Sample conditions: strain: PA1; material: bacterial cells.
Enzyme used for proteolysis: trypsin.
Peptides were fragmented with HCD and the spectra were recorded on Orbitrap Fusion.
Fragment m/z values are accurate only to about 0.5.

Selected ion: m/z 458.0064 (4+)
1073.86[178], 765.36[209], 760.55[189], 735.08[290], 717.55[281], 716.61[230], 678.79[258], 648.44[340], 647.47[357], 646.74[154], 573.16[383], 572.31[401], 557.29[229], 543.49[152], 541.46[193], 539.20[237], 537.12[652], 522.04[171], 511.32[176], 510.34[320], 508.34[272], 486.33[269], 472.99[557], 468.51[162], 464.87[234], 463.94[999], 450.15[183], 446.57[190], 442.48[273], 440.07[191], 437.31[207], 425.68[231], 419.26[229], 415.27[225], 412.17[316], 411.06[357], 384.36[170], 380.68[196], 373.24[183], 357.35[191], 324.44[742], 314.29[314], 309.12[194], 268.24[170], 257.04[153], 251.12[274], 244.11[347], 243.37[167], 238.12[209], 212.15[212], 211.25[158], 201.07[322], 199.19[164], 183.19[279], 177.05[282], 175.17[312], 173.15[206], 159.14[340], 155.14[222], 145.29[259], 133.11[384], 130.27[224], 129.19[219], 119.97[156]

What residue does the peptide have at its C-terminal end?
The residue is arginine (R).

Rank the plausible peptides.
#1 TAAEIAEAGAALIHVHVR	99%

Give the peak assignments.
155.14 -> b(2)-H2O, 173.15 -> b(2), 175.17 -> y(1), 244.11 -> b(3), 324.44 -> y(5)²⁺, 373.24 -> b(4), 437.31 -> y(7)²⁺, 472.99 -> y(8)²⁺, 486.33 -> b(5), 508.34 -> y(9)²⁺, 510.34 -> y(4), 537.12 -> y(10)²⁺, 557.29 -> b(6), 572.31 -> y(11)²⁺, 647.47 -> y(5), 760.55 -> y(6)

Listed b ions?
b2, b3, b4, b5 and b6.

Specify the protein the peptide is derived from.
3-keto-5-aminohexanoate cleavage protein (TK0001_4864, A0A2N9AVS6), residues 48 to 65 (other genes whose proteins hold it: 2).